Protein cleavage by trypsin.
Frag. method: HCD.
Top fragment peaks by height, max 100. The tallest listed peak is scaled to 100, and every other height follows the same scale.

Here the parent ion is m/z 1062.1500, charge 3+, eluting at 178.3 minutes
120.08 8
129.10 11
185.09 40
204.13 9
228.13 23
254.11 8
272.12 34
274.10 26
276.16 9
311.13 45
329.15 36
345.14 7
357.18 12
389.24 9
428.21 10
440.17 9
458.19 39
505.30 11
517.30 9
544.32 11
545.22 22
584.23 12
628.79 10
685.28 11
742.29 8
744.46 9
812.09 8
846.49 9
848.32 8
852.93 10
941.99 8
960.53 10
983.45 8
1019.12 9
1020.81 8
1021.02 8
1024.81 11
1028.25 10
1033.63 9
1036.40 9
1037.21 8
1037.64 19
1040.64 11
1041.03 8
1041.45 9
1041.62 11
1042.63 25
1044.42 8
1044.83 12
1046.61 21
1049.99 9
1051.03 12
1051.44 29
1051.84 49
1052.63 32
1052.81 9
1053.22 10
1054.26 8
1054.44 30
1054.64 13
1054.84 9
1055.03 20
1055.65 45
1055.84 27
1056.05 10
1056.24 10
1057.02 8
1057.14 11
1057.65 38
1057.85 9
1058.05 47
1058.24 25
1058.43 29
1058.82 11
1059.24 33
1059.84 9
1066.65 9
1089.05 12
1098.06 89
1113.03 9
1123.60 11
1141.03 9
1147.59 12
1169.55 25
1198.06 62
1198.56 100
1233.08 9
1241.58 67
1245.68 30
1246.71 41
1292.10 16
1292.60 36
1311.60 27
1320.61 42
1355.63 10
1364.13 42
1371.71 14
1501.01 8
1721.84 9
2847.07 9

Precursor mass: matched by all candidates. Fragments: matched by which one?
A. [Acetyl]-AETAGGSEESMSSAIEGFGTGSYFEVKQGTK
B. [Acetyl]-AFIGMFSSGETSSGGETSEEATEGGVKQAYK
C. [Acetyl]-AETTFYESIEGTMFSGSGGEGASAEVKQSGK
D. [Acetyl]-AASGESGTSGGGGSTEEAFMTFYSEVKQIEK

[Acetyl]-AASGESGTSGGGGSTEEAFMTFYSEVKQIEK, option D. Per candidate, the matched b and y ions number 0 for A, 0 for B, 1 for C and 19 for D.

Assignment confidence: very high
Assigned peaks:
1198.56: y22 2+ isotope
1241.58: y23 2+
1198.06: y22 2+
311.13: b4-H2O
1364.13: y26 2+
1320.61: y25 2+
185.09: b2
458.19: b5
1292.60: y24 2+ isotope
329.15: b4
272.12: b3
1311.60: y25-H2O 2+
274.10: internal SGE
1169.55: y21 2+
545.22: b6
1292.10: y24 2+
1371.71: y11
584.23: b7-H2O
129.10: y1-H2O
685.28: b8-H2O
1123.60: y9
960.53: y8
389.24: y3
744.46: y6
276.16: y2
517.30: y4
440.17: b5-H2O
1141.03: y20 2+
120.08: F immonium
254.11: b3-H2O
345.14: internal ASGE